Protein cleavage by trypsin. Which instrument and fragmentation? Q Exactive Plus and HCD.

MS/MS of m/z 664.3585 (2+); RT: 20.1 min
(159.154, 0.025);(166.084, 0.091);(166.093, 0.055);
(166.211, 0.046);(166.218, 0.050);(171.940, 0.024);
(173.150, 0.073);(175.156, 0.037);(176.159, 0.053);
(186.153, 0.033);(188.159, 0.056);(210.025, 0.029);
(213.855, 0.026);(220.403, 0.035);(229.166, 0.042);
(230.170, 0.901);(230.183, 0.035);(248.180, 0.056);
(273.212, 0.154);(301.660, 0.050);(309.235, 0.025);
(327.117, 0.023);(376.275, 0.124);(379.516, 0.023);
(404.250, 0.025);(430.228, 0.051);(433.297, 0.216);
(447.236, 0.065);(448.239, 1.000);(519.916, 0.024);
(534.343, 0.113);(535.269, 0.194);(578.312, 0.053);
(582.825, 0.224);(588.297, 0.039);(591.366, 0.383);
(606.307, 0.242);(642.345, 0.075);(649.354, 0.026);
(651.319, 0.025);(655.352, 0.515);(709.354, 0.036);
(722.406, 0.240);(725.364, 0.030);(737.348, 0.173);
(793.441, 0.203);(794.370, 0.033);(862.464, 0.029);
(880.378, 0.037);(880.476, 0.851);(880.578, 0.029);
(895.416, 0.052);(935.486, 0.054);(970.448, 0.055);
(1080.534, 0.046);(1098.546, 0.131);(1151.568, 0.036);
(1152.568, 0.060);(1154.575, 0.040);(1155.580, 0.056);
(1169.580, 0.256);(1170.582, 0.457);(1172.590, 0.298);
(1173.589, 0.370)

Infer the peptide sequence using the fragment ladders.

The precursor at m/z 664.3585, charge 2+, has a neutral mass of 1326.702 Da.

y ions, from the C-terminus, starting at water plus a proton (19.018):
y1 376.275: +357.257 = K(+229.16)
y2 433.297: +57.022 = G
y3 534.343: +101.046 = T
y4 591.366: +57.023 = G
y5 722.406: +131.040 = M
y6 793.441: +71.035 = A
y7 880.476: +87.035 = S
Subtract the last y ion from the whole peptide (MH+): 447.23 = a gap, perhaps A + M(+15.99), or M + S, after taking off the terminal +229.16

b series, N-terminal end first, starting from the mass of a proton (1.007):
b ion 448.239: +447.232 = a gap, perhaps A + M(+15.99), or M + S, after taking off the terminal +229.16
b ion 535.269: +87.030 = S
b ion 606.307: +71.038 = A
b ion 737.348: +131.041 = M
b ion 794.370: +57.022 = G
b ion 895.416: +101.046 = T
Delta mass, final b ion to full peptide (MH+ minus water): 414.28 = a gap, perhaps G + K(+229.16)

Sequence with mass gaps: (447.232 Da)SAMGTGK[TMT6plex].

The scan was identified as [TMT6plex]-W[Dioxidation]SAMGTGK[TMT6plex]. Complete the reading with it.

447.232 Da is [TMT6plex]-W[Dioxidation], whose residues add up to 447.232.
Total: 1326.701 Da calculated, 1326.702 Da from the precursor.

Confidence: strong, 90%
Ion assignments: {"y1 +K[TMT6plex]": 376.275, "y2 +G": 433.297, "y3 +T": 534.343, "y4 +G": 591.366, "y5 +M": 722.406, "y6 +A": 793.441, "y7 +S": 880.476, "b1 +[TMT6plex]-W[Dioxidation]": 448.239, "b2 +S": 535.269, "b3 +A": 606.307, "b4 +M": 737.348, "b5 +G": 794.370, "b6 +T": 895.416, "y7-H2O": 862.464, "b3-H2O": 588.297, "a3": 578.312, "a4": 709.354, "precursor-H2O++": 655.352, "intact tag": 230.170}